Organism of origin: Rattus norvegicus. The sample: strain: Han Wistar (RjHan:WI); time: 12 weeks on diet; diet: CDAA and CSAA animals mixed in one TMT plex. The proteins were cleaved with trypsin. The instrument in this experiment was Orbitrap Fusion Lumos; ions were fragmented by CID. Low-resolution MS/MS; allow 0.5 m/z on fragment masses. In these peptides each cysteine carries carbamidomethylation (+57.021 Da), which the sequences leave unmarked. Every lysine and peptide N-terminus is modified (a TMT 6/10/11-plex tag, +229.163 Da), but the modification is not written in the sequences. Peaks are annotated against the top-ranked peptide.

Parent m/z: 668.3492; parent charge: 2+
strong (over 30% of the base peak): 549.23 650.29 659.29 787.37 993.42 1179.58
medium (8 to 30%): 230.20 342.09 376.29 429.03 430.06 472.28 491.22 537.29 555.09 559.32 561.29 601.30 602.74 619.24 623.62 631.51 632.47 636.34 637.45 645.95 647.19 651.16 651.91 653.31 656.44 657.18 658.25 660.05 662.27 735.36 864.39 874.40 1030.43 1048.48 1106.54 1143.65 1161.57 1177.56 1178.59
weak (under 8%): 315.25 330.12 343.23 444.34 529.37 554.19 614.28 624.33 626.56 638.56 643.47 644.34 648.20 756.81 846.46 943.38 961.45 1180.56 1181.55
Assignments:
mz,ion
549.23,y_5
735.36,y_7
864.39,y_8
993.42,y_9
343.23,b_1
472.28,b_2
601.30,b_3
787.37,b_5
874.40,b_6
961.45,b_7
1048.48,b_8
1161.57,b_9
943.38,b_7-H2O
1030.43,b_8-H2O
1143.65,b_9-H2O
315.25,a_1
659.29,precursor-H2O²⁺
Peptide: LEEGESSSLR
Match probability: 99%
Molecular formula: C52[13C]4H95N14[15N]O22
Calculated monoisotopic mass: 1334.6881 Da
Intensity explained: 37%
Cleavages seen: 8 of 9
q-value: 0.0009